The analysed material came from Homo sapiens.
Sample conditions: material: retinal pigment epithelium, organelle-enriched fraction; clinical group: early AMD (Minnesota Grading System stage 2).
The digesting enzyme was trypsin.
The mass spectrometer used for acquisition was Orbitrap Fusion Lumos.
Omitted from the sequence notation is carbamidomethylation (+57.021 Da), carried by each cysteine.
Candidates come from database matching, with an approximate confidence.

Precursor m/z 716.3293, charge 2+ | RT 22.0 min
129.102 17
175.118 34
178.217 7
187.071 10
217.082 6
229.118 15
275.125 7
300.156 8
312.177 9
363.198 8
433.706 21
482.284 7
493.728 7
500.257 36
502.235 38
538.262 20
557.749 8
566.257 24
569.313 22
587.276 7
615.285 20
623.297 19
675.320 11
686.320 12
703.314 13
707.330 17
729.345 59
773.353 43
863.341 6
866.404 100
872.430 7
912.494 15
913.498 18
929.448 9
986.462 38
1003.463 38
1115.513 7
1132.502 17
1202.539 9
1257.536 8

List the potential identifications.
1. GEIEHHCSGLHR (very strong)

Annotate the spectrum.
- y1, 175.118
- b2, 187.071
- HH internal, 275.125
- b3, 300.156
- y2, 312.177
- y7 2+, 433.706
- y4, 482.284
- y8 2+, 502.235
- a5, 538.262
- y9-H2O 2+, 557.749
- b5, 566.257
- y5, 569.313
- y10 2+, 623.297
- a6, 675.320
- b6, 703.314
- precursor-H2O 2+, 707.330
- y6, 729.345
- b7, 863.341
- y7, 866.404
- y8, 1003.463
- y9, 1132.502
- b11, 1257.536